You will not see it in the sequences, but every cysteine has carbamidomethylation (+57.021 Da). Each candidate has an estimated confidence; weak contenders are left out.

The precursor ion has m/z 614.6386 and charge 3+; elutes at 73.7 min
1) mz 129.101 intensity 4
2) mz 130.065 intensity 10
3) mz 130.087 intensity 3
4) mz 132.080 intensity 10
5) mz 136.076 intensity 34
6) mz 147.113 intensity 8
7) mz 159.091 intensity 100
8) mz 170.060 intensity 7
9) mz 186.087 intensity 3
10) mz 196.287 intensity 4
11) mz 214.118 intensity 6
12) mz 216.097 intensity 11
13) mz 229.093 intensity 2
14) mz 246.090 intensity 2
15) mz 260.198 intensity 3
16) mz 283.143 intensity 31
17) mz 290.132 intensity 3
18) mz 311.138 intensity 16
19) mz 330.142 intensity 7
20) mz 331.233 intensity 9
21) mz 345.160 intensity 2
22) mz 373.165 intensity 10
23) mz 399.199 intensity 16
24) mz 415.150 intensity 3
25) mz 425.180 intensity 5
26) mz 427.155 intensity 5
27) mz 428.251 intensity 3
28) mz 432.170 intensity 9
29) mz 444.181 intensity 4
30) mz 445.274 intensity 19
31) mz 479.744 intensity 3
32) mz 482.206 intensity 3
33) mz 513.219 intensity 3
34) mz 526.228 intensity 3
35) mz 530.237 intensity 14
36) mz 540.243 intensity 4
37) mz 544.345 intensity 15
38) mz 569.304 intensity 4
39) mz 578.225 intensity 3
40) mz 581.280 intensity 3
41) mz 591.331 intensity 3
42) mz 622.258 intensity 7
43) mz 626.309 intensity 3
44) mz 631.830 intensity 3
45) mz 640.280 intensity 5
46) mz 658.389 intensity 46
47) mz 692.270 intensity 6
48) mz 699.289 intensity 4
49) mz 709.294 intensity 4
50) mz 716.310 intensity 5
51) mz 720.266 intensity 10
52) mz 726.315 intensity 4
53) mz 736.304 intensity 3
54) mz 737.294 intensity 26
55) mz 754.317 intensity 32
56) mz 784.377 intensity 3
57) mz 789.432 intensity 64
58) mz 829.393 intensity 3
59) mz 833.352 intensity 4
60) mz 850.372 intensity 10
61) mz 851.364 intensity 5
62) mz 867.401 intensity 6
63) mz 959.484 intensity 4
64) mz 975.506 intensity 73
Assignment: YFNTNNIWMNVNAIK (prob. 0.99)
Mods: none | Formula: C84H124N22O23S | Calculated mass: 1840.8930 Da | Error: +0.5 ppm | Explained intensity: 81% | Taxon: Sordaria macrospora | Residues the ladder does not order: Y1-F2
Interpreted peaks:
159.09  immonium W
975.51  y8
789.43  y7
658.39  y6
136.08  immonium Y
754.32  b6
283.14  a2
737.29  b6-NH3
445.27  y4
399.20  internal NVNA
311.14  b2
544.35  y5
216.10  internal NT
850.37  b7-NH3
432.17  internal WMN
331.23  y3
147.11  y1
622.26  b5-H2O
330.14  internal NTN
214.12  internal NV
867.40  b7
425.18  b3
640.28  b5
129.10  y1-H2O
444.18  internal NTNN
726.32  a6
186.09  internal NA
428.25  y4-NH3
736.30  b6-H2O
260.20  y2
526.23  b4
479.74  y8-NH3++
130.09  y1-NH3
345.16  internal MNV
246.09  internal MN
229.09  internal NN

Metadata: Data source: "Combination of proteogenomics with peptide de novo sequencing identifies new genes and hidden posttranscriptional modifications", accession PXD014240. Sample source (organism): Sordaria macrospora. Recorded for this sample: strain: R19027 (wild type); genotype: wild type; genome: PRJNA391581; material: mycelium; time: 7 days; medium: BMM liquid medium; method: trypsin digestion, pH 8. The protease used was trypsin.